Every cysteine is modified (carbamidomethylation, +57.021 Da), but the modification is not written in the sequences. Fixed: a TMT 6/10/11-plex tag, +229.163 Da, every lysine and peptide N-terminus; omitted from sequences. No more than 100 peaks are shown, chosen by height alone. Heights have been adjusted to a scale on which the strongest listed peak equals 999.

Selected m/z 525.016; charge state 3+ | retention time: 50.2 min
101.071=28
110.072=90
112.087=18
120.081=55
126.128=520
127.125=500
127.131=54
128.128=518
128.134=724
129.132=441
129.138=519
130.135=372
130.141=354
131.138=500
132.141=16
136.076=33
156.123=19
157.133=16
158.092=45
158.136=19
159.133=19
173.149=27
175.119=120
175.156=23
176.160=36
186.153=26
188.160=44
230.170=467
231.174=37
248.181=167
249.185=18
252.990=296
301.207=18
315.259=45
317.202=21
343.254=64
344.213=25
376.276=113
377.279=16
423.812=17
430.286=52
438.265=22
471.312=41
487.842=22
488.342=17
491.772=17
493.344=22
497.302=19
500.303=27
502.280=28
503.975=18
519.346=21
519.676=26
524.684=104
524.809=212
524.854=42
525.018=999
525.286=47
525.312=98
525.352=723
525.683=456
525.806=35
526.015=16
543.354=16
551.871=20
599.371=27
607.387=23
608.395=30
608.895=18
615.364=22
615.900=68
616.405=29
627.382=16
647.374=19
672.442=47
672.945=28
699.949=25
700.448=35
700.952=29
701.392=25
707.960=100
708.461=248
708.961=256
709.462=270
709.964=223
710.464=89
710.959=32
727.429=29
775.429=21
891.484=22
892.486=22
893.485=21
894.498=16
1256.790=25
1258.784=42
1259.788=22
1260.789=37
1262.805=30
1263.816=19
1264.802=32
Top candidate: LQQQLKK
Estimated probability: 90%
PTMs: only the fixed ones
Elemental formula: C63[13C]12H132N15[15N]3O17
Theoretical neutral mass: 1572.0331 Da
Bond coverage: 5 of 6
Protein: tRNA (guanine-N(7)-)-methyltransferase non-catalytic subunit WDR4 (Wdr4, Q9EP82)
Position in protein: 381-387
Protein's organism: Mus musculus
Neutral mass: 1572.026 Da
Residues the ladder does not order: L5-K6
Identified fragments:
- 101.071: Q immonium
- 126.128: reporter
- 127.125: reporter
- 127.131: reporter
- 128.128: reporter
- 128.134: reporter
- 129.132: reporter
- 129.138: reporter
- 130.135: reporter
- 130.141: reporter
- 131.138: reporter
- 132.141: reporter iso1
- 230.170: whole tag
- 231.174: whole tag iso1
- 315.259: a1
- 343.254: b1
- 376.276: y1
- 377.279: y1 iso1
- 423.812: y3²⁺
- 471.312: b2
- 487.842: y4²⁺
- 488.342: y4²⁺ iso1
- 519.346: prec-NH3³⁺
- 519.676: prec-NH3³⁺ iso1
- 525.018: prec³⁺
- 525.352: prec³⁺ iso1
- 525.683: prec³⁺ iso2
- 526.015: prec³⁺ iso3
- 543.354: y5-NH3²⁺
- 551.871: y5²⁺
- 599.371: b3
- 607.387: y6-NH3²⁺
- 615.900: y6²⁺
- 616.405: y6²⁺ iso1
- 727.429: b4

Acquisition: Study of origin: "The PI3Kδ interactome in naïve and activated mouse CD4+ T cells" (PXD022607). organism=Mus musculus. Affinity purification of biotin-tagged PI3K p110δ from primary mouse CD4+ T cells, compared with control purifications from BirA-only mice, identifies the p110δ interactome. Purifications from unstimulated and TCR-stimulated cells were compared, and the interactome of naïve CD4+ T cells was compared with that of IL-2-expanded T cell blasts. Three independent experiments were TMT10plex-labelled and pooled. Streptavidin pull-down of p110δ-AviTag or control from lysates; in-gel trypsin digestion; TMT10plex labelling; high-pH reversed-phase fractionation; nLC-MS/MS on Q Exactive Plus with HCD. Recorded for this sample: material: CD4+ T cell blasts; extract: streptavidin affinity purification; mixed: p110δ-AviTag vs control pull-down, unstimulated vs TCR-stimulated. Protease used: trypsin. Peptides were fragmented with HCD and the spectra were recorded on Q Exactive Plus.